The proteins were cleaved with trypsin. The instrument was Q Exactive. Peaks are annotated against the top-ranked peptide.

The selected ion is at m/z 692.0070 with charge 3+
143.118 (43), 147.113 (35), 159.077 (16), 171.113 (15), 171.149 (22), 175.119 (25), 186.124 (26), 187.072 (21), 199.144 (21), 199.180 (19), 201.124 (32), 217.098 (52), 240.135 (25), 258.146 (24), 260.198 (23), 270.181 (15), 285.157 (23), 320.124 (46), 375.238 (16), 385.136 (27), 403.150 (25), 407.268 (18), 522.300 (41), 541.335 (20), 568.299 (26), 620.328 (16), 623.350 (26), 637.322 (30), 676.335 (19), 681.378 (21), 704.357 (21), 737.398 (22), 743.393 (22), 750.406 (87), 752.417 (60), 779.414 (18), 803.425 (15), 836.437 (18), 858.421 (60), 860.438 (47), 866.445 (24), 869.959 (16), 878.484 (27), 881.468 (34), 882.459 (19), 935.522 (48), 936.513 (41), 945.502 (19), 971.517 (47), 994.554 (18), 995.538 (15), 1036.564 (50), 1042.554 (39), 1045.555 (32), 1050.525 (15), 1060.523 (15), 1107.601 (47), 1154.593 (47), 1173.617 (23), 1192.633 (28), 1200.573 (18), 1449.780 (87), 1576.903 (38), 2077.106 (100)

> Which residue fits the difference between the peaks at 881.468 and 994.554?
Subtraction gives 113.086, which matches the residue mass of leucine or isoleucine (L/I) (113.084).

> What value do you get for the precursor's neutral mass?
Evaluating 3 × (m/z − 1.00728) gives 2072.999 Da.

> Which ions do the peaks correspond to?
y1 = 175.119, y5 = 568.299, y6 = 681.378, y7 = 752.417, y8 = 881.468, y9 = 994.554, y10 = 1154.593, b1 = 171.113, b2 = 285.157, y12-NH3 2+ = 676.335, a1 = 143.118

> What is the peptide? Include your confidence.
(+57.02)-LNYEELTC(+57.02)LEAINHAAR
Chance of being right: 85%
Not ruled out: other (confidence 15%)

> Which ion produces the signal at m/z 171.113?
m/z 171.113 is assigned as b1, that is, the first residue (L), charge 1+.

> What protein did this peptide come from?
Proteasome subunit alpha type (PRE10, A0A1D8PQW1), residues 181 to 197.